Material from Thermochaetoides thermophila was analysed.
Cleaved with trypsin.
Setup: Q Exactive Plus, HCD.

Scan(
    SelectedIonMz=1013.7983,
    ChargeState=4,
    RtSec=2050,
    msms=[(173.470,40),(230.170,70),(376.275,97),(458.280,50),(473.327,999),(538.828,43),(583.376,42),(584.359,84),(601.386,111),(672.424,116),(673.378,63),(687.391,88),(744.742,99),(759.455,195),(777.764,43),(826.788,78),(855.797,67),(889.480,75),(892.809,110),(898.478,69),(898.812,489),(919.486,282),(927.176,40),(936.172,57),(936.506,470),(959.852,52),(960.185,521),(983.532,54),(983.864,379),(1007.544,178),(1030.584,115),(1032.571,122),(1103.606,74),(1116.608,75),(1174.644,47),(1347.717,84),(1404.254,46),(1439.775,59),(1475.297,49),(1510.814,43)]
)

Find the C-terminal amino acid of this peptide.
The residue is lysine (K).

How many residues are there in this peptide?
29 amino acid residues.

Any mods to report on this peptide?
Yes, it carries a TMT 6/10/11-plex tag on the N-terminus, a TMT 6/10/11-plex tag on K5, a TMT 6/10/11-plex tag on K9, carbamidomethylation on C24 and a TMT 6/10/11-plex tag on K29.

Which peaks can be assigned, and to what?
473.33 (y2), 960.19 (b20 3+), 898.81 (b18 3+), 936.51 (b19 3+), 983.86 (b21 3+), 919.49 (y6), 759.46 (y5), 1007.54 (b22 3+), 1032.57 (y7), 672.42 (y4), 1030.58 (b12 2+), 601.39 (y3), 744.74 (b14 3+), 376.28 (y1), 687.39 (b12 3+), 584.36 (y3-NH3), 1347.72 (b18 2+), 826.79 (b16 3+), 1116.61 (b14 2+), 1103.61 (y8), 230.17 (tag ion), 855.80 (b17 3+), 673.38 (b8 2+), 1439.78 (b20 2+), 458.28 (b2), 1475.30 (b21 2+), 1174.64 (y9), 1404.25 (b19 2+), 1510.81 (b22 2+), 777.76 (b15 3+), 538.83 (b5 2+), 583.38 (y3-H2O)

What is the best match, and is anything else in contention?
[+229.1629]-LDNFK[+229.1629]PGDK[+229.1629]LEDGDVFSELAAALC[+57.0215]SAQPK[+229.1629]
Reliability: confident, 99%

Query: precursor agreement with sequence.
The deviation from the calculated m/z of 1013.8010 is -2.6 ppm.